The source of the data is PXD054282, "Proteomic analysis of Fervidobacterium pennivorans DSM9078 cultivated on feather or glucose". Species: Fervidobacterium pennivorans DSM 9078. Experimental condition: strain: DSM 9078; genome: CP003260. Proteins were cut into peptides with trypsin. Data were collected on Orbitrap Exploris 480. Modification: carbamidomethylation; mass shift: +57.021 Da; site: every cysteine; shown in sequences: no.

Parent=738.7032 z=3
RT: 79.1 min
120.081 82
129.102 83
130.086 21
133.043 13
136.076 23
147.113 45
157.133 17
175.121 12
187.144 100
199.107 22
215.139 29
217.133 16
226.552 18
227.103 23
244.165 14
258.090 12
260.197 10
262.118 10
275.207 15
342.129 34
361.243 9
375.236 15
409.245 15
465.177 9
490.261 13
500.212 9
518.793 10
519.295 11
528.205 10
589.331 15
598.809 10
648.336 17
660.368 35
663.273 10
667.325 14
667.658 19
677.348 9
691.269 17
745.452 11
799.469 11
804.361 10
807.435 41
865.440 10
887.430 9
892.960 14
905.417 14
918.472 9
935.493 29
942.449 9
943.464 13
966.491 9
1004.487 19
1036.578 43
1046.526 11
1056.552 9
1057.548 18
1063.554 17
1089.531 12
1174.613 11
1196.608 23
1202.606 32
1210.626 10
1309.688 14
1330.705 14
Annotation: y1 (147.113), y2 (260.197), y3 (361.243), y7 (745.452), y10 (1036.578), y10 2+ (518.793), y11 (1196.608), y11 2+ (598.809), y12 (1309.688), y15 2+ (887.430), y17 3+ (667.325), b2 (215.139), y1-H2O (129.102), y1-NH3 (130.086), a2 (187.144), int(PED) (342.129), int(DWY) (465.177), int(PEDW) (528.205), int(PEDWY) (691.269), int(PEDWYI) (804.361), immonium C(cam) (133.043), immonium Y (136.076), y10 2+ 13C (519.295), y17 3+ 13C (667.658)
Candidate peptides: {"TLPEDWYICPGHGDIVTIK": "99%"}
Modifications: only the fixed ones
Chemical formula: C101H152N24O30S
Monoisotopic mass: 2213.0827 Da
Precursor error: +2.3 ppm
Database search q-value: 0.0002
Precursor neutral mass: 2213.088 Da
Order not fixed by the main ion series: T1-L2, P3-E4, D5-Y7, P10-H12, G13-V16